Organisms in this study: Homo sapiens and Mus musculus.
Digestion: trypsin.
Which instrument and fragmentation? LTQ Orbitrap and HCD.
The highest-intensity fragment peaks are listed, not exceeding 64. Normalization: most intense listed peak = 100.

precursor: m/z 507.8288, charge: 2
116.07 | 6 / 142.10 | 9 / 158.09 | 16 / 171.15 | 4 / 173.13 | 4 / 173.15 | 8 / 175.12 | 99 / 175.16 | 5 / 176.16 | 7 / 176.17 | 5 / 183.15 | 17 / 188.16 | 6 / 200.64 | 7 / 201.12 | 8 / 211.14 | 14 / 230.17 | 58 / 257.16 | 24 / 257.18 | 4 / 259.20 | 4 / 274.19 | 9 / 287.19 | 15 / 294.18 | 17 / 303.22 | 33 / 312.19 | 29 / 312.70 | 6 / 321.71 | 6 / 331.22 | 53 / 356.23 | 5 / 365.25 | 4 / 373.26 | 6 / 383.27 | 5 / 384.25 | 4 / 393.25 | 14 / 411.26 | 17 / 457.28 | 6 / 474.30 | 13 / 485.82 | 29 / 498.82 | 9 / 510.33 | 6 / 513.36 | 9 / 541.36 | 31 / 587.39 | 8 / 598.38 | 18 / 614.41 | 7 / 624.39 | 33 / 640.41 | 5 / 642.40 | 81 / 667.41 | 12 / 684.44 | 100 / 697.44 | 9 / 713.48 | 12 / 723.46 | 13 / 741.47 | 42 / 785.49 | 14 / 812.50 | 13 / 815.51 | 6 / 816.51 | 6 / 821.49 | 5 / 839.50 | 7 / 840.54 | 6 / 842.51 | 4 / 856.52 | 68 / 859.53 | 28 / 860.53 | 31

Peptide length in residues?
7 residues long.

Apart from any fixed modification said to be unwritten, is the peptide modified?
Yes. What should be reported: a TMT 6/10/11-plex tag on the N-terminus.

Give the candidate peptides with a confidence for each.
(+229.16)-TPITVVR
Assignment confidence: almost certain

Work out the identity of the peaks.
684.44: y6 | 175.12: y1 | 642.40: b4 | 230.17: tag ion | 331.22: b1 | 741.47: b5 | 303.22: a1 | 624.39: b4-H2O | 541.36: b3 | 312.19: int(PIT) | 257.16: y2-NH3 | 294.18: int(PIT-H2O) | 183.15: int(PI-CO) | 411.26: int(PITV) | 158.09: y1-NH3 | 211.14: int(PI) | 723.46: b5-H2O | 474.30: y4 | 667.41: y6-NH3 | 713.48: a5 | 274.19: y2 | 513.36: a3 | 498.82: precursor-H2O 2+ | 201.12: int(TV) | 587.39: y5 | 614.41: a4 | 373.26: y3 | 457.28: y4-NH3 | 840.54: b6 | 510.33: int(PITVV) | 356.23: y3-NH3 | 173.13: int(TV-CO)